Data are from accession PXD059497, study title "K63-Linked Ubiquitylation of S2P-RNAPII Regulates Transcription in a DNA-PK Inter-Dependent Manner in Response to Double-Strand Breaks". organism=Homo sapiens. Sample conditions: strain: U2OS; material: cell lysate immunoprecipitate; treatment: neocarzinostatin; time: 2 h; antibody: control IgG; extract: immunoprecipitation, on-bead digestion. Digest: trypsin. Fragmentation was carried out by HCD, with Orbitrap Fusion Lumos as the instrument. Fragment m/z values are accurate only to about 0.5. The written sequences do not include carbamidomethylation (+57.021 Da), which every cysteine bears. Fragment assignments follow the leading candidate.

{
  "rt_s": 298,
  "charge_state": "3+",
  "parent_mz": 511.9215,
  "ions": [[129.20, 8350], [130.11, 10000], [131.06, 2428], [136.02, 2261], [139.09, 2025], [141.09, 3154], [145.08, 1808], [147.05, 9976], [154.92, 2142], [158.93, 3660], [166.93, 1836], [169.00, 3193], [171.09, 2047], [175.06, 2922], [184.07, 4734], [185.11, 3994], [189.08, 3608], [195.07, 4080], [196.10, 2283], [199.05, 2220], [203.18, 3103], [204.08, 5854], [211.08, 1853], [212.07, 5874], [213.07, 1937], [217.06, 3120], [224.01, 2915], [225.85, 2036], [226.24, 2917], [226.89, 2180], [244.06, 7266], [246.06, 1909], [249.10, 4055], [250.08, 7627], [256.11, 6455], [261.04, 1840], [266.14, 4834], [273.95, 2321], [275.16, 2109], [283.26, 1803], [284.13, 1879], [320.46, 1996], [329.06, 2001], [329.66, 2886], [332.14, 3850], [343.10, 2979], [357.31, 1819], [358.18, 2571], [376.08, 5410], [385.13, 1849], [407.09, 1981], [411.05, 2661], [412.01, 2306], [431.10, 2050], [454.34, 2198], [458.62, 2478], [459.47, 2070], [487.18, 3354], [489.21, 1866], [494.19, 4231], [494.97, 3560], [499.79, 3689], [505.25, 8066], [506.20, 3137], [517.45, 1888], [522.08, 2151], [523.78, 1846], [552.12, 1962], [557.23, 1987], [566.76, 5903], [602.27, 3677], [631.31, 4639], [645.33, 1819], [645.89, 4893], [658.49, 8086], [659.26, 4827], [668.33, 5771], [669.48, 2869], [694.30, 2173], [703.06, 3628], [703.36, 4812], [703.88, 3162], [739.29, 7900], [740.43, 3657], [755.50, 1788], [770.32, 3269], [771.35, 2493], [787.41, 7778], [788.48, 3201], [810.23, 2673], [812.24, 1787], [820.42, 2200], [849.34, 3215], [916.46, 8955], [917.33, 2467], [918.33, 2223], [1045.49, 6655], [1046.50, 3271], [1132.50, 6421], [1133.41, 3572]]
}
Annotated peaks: 147.05 -> y1 +K | 204.08 -> y2 +G | 275.16 -> y3 +A | 332.14 -> y4 +G | 658.49 -> y7 +ARV | 329.66 -> y7++ | 787.41 -> y8 +E | 916.46 -> y9 +E | 458.62 -> y9++ | 1045.49 -> y10 +E | 1132.50 -> y11 +S | 566.76 -> y11++ | 645.89 -> y13++ +SA | 703.36 -> y14++ +D | 244.06 -> b2 +KD | 489.21 -> b5 +SAS | 552.12 -> b10++ | 385.13 -> b4-NH3 or y8-H2O++ | 431.10 -> y5 or y13+++ | 602.27 -> y12++ or b11++ | 694.30 -> b14++ or y14-H2O++ | 788.48 -> y8 M+1 | 917.33 -> y9 M+1 | 1046.50 -> y10 M+1 | 1133.41 -> y11 M+1
Plausible peptides:
* KDSASEEEARVGAGK	99%
Molecular formula: C61H104N20O26 | Precursor error: -0.3 ppm | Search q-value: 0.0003 | Organism: Homo sapiens | Precursor neutral mass: 1532.743 Da | Order not shown by the fragments: S3-A4, A9-R10